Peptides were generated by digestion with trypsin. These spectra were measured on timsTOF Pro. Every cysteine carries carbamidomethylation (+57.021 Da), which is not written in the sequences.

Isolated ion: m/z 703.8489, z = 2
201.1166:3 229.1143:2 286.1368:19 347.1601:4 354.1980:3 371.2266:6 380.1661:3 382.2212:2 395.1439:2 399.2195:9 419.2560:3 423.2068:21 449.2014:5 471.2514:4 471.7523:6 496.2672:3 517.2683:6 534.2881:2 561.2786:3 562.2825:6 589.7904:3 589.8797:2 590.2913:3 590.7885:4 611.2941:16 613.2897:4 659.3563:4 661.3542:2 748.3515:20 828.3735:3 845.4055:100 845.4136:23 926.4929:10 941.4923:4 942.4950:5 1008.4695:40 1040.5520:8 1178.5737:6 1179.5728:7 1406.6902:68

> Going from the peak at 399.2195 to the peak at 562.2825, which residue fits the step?
A difference of 163.0630 is observed; it matches tyrosine (Y), residue mass 163.0633.

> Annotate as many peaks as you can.
  229.1143 b2
  286.1368 b3
  371.2266 a4
  399.2195 b4
  423.2068 y6++
  534.2881 a5
  561.2786 y8++
  562.2825 b5
  589.7904 y9++
  590.2913 y9++ 13C
  590.7885 y9++ 13C2
  611.2941 y4
  748.3515 y5
  828.3735 y6-NH3
  845.4055 y6
  1008.4695 y7
  1178.5737 y9
  1179.5728 y9 13C
  1406.6902 prec

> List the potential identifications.
DLGLYPHCIYR, 0.99